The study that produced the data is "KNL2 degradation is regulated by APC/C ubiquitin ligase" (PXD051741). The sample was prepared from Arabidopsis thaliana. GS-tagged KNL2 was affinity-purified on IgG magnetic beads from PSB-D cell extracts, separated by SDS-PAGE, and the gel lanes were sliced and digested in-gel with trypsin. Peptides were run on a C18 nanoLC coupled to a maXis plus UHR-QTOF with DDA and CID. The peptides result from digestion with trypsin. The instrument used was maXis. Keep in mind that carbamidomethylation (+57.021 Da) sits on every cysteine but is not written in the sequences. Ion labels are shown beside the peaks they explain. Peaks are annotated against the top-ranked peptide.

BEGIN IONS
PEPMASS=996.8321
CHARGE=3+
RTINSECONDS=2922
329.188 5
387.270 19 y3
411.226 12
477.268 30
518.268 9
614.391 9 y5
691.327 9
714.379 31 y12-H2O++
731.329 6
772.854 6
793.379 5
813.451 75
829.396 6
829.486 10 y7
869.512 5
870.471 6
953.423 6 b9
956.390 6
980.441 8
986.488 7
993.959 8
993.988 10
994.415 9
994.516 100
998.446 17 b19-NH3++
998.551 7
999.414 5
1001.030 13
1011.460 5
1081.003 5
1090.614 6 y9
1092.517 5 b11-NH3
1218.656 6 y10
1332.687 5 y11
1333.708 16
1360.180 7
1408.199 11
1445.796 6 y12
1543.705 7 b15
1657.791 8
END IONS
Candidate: DDINSAHSLGVEAAYINQNFSQQVLVR
Match probability: 90%
Other contenders: n/a
Modifications: none | Monoisotopic mass: 2987.4737 Da | Share of listed intensity explained: 24% | Measured neutral mass: 2987.474 Da | Residues whose order the peaks leave open: D1-L9, G10-Y15, N19-F20, S21-Q22, Q23-V24, L25-R27